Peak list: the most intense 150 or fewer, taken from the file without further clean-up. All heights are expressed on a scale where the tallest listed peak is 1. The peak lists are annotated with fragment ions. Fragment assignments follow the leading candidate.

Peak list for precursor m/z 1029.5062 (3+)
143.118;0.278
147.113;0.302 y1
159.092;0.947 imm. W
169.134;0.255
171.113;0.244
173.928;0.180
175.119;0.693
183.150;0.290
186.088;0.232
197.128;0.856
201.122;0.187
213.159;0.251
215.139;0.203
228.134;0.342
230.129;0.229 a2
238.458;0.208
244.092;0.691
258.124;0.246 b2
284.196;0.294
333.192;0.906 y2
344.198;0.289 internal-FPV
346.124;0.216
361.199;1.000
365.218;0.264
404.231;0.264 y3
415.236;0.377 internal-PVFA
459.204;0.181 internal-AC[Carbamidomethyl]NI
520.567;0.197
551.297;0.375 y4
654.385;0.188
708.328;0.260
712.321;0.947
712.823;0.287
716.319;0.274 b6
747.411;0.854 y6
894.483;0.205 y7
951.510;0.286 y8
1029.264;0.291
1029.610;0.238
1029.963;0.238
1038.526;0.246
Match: WAAC[Carbamidomethyl]NIYSTLNEVAAALAESGFPVFAWK (high)
Chemical formula: C144H208N34O40S
Calculated monoisotopic mass: 3085.5008 Da
Mass error: -1.3 ppm
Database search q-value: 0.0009

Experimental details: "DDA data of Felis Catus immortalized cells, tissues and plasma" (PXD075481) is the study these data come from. Source organism: Felis catus. Experimental condition: material: brain tissue; health: healthy. Proteins were cut into peptides with trypsin. The measurements used Q Exactive HF as the mass spectrometer and HCD for fragmentation.